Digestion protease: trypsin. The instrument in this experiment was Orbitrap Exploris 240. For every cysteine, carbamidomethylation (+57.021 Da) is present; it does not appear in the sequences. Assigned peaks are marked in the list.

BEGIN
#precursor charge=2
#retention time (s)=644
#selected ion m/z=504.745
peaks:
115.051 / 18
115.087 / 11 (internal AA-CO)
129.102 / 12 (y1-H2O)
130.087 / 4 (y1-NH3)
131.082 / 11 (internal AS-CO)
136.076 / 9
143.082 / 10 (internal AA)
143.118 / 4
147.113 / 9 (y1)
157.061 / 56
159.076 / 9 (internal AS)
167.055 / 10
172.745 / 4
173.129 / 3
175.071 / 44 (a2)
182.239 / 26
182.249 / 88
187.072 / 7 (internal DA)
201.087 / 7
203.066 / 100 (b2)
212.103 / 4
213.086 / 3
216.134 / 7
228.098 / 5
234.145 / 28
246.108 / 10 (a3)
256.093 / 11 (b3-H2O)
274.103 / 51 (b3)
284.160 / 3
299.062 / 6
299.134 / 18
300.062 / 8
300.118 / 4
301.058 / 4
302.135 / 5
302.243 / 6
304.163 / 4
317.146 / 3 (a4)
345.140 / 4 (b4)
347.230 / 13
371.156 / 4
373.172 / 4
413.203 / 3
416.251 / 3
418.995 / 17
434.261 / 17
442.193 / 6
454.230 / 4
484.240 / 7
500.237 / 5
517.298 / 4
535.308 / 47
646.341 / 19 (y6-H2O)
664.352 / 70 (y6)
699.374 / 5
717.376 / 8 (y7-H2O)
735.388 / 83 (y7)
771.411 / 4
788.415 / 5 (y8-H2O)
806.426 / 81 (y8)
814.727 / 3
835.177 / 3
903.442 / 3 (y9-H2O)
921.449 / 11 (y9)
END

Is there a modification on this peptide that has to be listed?
Nope.

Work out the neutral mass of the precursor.
Subtract 1.00728 from the m/z and multiply the result by 2: 1007.475 Da.

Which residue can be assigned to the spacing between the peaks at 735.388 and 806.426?
The peaks are 71.038 apart, matching alanine (A) with residue mass 71.037.

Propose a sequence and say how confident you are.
{"SDAASSTIEK": 0.99}

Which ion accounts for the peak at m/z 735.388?
The annotation at m/z 735.388 is y7, which stands for the last 7 residues (ASSTIEK), charge 1+.